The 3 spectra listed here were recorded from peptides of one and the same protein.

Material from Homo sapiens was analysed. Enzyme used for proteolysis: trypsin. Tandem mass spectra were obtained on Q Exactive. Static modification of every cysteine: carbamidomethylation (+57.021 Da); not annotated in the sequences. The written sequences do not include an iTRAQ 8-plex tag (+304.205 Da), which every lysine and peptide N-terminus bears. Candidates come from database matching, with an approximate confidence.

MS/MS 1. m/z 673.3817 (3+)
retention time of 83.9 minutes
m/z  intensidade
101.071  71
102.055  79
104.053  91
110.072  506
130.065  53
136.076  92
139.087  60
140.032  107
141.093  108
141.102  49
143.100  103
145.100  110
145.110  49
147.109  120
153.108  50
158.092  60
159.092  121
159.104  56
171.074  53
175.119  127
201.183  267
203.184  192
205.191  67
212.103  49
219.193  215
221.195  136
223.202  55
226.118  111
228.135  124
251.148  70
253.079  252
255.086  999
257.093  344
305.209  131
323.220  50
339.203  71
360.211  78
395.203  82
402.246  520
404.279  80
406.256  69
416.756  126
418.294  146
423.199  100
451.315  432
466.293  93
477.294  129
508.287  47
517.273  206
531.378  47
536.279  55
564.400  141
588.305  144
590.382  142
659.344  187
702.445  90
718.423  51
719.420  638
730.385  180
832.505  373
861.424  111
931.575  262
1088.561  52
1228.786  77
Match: TAIEIVVQMAAANGIGR
Assignment confidence: 0.99
Identified fragments: {"175.119": "y1", "402.246": "y4", "406.256": "b1", "477.294": "b2", "590.382": "b3", "719.420": "b4", "832.505": "b5", "931.575": "b6", "158.092": "y1-NH3", "228.135": "internal-GIG", "101.071": "Imm-Q", "102.055": "Imm-E", "104.053": "Imm-M"}

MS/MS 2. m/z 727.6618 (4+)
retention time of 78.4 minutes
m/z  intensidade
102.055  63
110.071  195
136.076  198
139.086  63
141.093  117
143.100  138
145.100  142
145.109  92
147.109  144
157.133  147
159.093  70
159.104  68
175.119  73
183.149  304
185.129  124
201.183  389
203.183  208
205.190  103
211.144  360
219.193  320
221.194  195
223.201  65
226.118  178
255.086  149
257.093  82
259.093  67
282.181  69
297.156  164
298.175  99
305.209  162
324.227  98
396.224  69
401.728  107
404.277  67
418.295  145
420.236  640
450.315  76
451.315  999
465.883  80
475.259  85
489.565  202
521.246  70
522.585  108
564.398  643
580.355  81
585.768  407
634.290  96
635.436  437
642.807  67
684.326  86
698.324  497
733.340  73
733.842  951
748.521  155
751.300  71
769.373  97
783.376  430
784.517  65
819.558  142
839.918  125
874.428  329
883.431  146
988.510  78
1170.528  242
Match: DPSGHDQEPQAVLSPLIAIALK
Assignment confidence: 0.99
Identified fragments: {"451.315": "y1", "564.398": "y2", "635.436": "y3", "748.521": "y4", "819.558": "y5", "420.236": "b1", "521.246": "b7 2+", "1170.528": "b8", "585.768": "b8 2+", "634.290": "b9 2+", "698.324": "b10 2+", "733.842": "b11 2+", "783.376": "b12 2+", "839.918": "b13 2+", "883.431": "b14 2+", "988.510": "b16 2+", "874.428": "b14-H2O 2+", "157.133": "internal-IA-CO", "183.149": "internal-PL-CO", "185.129": "internal-IA", "211.144": "internal-PL", "226.118": "internal-PQ", "297.156": "internal-PQA", "298.175": "internal-LSP", "324.227": "internal-PLI", "396.224": "internal-PQAV", "102.055": "Imm-E", "110.071": "Imm-H", "305.209": "whole tag"}

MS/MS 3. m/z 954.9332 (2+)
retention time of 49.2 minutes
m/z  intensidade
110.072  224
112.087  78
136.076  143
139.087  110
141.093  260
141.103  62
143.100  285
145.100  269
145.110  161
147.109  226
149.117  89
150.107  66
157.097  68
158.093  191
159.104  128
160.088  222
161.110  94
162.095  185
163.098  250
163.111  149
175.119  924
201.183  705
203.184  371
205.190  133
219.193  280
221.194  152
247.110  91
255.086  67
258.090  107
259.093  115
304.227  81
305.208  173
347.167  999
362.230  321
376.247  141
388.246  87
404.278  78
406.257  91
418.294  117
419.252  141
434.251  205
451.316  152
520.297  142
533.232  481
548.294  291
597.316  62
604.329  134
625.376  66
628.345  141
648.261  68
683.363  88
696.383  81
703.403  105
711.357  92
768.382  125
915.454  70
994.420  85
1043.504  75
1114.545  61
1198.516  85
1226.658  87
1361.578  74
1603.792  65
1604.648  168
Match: GGEYGFGAAFDADGDR
Assignment confidence: 0.99
Identified fragments: {"175.119": "y1", "347.167": "y3", "533.232": "y5", "648.261": "y6", "994.420": "y10", "1198.516": "y12", "1361.578": "y13", "362.230": "b1", "419.252": "b2", "548.294": "b3", "711.357": "b4", "768.382": "b5", "915.454": "b6", "1043.504": "b8", "1114.545": "b9", "158.093": "y1-NH3", "520.297": "a3", "683.363": "a4", "112.087": "Imm-R-NH3", "136.076": "Imm-Y"}

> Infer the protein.
Phosphoglucomutase-like protein 5 (PGM5, Q15124).

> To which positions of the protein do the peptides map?
TAIEIVVQMAAANGIGR (74-90), GGEYGFGAAFDADGDR (283-298), DPSGHDQEPQAVLSPLIAIALK (529-550).

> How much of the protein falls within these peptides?
Together they cover 55 out of 567 residues (10%).